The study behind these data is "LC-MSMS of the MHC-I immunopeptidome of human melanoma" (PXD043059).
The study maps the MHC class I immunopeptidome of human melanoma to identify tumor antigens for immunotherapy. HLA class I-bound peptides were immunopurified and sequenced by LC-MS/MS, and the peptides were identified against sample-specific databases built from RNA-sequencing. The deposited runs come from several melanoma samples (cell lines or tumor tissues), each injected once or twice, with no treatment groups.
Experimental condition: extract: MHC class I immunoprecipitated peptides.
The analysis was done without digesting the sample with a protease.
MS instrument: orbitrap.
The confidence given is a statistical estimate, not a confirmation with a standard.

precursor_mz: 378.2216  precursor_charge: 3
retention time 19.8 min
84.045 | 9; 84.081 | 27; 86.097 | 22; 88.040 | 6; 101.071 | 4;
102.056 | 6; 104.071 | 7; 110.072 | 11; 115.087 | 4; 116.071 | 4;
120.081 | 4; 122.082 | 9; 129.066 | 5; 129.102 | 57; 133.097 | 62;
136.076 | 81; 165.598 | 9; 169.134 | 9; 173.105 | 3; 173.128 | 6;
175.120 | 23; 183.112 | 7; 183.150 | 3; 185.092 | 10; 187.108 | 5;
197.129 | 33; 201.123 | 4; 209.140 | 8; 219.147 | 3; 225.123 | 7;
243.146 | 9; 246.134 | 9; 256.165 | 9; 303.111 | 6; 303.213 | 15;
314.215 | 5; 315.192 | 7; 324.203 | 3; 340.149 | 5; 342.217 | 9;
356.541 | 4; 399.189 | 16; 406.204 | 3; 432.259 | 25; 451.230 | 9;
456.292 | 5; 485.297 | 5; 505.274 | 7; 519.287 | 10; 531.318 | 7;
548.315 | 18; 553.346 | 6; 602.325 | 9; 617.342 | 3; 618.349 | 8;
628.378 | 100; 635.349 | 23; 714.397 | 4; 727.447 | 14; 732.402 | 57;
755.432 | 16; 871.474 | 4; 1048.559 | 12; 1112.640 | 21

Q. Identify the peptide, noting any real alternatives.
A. YNKVPVEKR [99%]

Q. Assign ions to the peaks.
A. 175.120 (y1), 303.213 (y2), 432.259 (y3), 531.318 (y4), 628.378 (y5), 727.447 (y6), 485.297 (y8^2), 406.204 (b3), 505.274 (b4), 602.325 (b5), 84.045 (imm. E-H2O), 84.081 (imm. K-NH3), 102.056 (imm. E), 136.076 (imm. Y)

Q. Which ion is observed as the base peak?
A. m/z 628.378 is identified as y5, representing the last 5 residues (PVEKR), charge 1+.

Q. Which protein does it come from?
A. DNA topoisomerase 1 (TOP1, P11387), residues 538 to 546.